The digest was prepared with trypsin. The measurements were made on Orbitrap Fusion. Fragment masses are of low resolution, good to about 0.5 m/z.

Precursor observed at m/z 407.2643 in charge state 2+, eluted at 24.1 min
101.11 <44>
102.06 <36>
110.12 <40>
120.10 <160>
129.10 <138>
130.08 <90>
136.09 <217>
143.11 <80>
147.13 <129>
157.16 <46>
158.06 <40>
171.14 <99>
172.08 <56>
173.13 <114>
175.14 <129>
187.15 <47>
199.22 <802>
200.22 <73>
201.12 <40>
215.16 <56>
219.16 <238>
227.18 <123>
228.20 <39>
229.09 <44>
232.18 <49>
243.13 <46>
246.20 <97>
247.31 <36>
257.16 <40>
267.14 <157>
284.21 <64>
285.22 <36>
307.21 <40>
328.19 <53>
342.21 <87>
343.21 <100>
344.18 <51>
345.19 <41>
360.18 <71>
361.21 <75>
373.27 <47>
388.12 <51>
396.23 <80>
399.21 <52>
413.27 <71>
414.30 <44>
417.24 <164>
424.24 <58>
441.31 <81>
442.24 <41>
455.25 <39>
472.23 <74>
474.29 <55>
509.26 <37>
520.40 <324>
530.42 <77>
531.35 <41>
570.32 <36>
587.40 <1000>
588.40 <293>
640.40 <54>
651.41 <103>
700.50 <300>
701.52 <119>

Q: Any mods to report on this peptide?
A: None to report.

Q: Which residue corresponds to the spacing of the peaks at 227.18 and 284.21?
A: The interval measures 57.03 and matches glycine (G), residue mass 57.02.

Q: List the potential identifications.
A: LLGLGNVK
Confidence: 99%

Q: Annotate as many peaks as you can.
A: 129.10 y1-H2O, 147.13 y1, 199.22 a2, 227.18 b2, 246.20 y2, 267.14 b3-NH3, 284.21 b3, 342.21 y3-H2O, 343.21 y3-NH3, 360.18 y3, 417.24 y4, 530.42 y5, 570.32 y6-NH3, 587.40 y6, 588.40 y6 M+1, 700.50 y7, 701.52 y7 M+1

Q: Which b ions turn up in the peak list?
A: b2 and b3.

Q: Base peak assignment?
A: m/z 587.40 is identified as y6, representing the last 6 residues (GLGNVK), charge 1+.

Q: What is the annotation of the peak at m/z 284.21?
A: m/z 284.21 is b3: the first 3 residues (LLG), charge 1+.

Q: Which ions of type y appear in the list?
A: y1, y2, y3, y4, y5, y6 and y7.